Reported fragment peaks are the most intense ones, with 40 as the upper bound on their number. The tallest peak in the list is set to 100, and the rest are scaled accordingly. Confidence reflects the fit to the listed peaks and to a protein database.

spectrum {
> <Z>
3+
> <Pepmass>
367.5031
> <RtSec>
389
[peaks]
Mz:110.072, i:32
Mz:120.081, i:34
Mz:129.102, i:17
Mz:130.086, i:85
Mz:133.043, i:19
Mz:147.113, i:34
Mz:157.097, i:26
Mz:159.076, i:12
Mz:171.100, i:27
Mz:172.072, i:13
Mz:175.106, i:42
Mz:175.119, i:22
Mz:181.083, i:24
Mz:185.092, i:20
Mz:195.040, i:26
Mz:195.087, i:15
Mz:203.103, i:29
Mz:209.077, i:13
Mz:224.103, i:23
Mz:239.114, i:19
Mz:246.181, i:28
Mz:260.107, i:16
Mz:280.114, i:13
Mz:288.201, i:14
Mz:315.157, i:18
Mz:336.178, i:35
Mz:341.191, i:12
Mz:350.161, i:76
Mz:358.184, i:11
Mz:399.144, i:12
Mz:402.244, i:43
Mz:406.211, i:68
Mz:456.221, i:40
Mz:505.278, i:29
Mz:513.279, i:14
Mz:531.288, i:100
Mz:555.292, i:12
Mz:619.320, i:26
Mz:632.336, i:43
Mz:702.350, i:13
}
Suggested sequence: THC[Carbamidomethyl]FVDH[Carbamidomethyl]K
Confidence in the match: 90%
Also possible: nothing close
Monoisotopic mass: 1099.4869 Da
Mass error: +0.5 ppm
Intensity explained: 31%
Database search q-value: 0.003
Measured neutral mass: 1099.487 Da
Order not shown by the fragments: T1-H2
Matched peaks: 110.07 immonium H, 120.08 immonium F, 129.10 y1-H2O, 130.09 y1-NH3, 133.04 immonium C(cam), 147.11 y1, 171.10 y2++, 239.11 b2, 341.19 y2, 399.14 b3, 456.22 y3, 555.29 y4, 702.35 y5

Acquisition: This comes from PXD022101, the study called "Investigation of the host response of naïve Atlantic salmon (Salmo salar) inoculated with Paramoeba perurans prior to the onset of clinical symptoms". Derived from Salmo salar. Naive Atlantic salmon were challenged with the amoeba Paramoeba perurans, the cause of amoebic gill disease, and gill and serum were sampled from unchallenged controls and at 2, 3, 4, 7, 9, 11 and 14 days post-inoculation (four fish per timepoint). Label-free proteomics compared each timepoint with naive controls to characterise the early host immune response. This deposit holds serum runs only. Sample details: material: blood serum. Proteolysis was carried out with trypsin. Fragmentation was carried out by HCD, with Q Exactive as the instrument.